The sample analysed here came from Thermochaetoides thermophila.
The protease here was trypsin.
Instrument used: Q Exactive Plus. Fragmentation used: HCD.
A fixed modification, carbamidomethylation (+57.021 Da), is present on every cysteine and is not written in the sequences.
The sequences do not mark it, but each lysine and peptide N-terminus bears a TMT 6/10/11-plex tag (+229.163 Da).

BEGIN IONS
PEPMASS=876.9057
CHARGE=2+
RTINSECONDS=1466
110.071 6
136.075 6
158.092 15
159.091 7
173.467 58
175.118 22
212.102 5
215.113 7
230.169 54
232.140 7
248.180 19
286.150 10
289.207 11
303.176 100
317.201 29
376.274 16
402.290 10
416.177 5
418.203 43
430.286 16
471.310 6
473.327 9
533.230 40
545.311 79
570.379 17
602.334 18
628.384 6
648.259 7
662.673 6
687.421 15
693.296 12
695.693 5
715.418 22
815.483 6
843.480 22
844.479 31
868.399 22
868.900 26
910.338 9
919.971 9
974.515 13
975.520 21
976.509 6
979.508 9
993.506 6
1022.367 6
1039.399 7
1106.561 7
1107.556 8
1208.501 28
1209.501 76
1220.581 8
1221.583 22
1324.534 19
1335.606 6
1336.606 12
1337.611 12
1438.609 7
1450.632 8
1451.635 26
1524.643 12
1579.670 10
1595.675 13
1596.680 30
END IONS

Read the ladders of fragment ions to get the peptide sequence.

The 2+ precursor at m/z 876.9057 corresponds to a neutral mass of 1751.797 Da.

The y ladder begins at 19.018 (water plus a proton) and is read from the C-terminus:
y1 175.118: +156.100 = R
y2 232.140: +57.022 = G
y3 303.176: +71.036 = A
y4 418.203: +115.027 = D
y5 533.230: +115.027 = D
y6 648.259: +115.029 = D
y8 910.338: +262.079 = a gap that could be D + F, or D + M(+15.99), or M + M
y ion 1208.501: +298.163 = an unresolved gap
Gap between the last y ion and the whole peptide (MH+): 544.30 = a gap that could be E + W, after taking off the terminal +229.16

Reading from the N-terminal end, the b series starts at a proton (1.007):
b1 317.201: +316.194 = S with the terminal +229.16
b2 430.286: +113.085 = L/I
b3 545.311: +115.025 = D
b4 602.334: +57.023 = G
b5 715.418: +113.084 = L/I
b6 843.480: +128.062 = Q
b7 974.515: +131.035 = M
b9 1220.581: +246.066 = a gap that could be D + M
b10 1335.606: +115.025 = D
b11 1450.632: +115.026 = D
MH+ minus water minus the last b ion: 284.16 = a gap that could be Q + R

Between the cleavages of b 974.515 and y 648.259, by the precursor mass: 131.04 = M

The peptide matched here is SLDGLQMMDDDAGR; its mass is calculated as 1751.802 Da. The ladders do not distinguish L from I.

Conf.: 0.99
Identified fragments:
158.09 y1-NH3
175.12 y1
215.11 y2-NH3
230.17 whole tag
232.14 y2
286.15 y3-NH3
289.21 a1
303.18 y3
317.20 b1
402.29 a2
418.20 y4
430.29 b2
533.23 y5
545.31 b3
602.33 b4
648.26 y6
687.42 a5
715.42 b5
815.48 a6
843.48 b6
868.40 parent-NH3++
868.90 parent-NH3++ 13C
910.34 y8
974.52 b7
1208.50 y11
1220.58 b9
1335.61 b10
1450.63 b11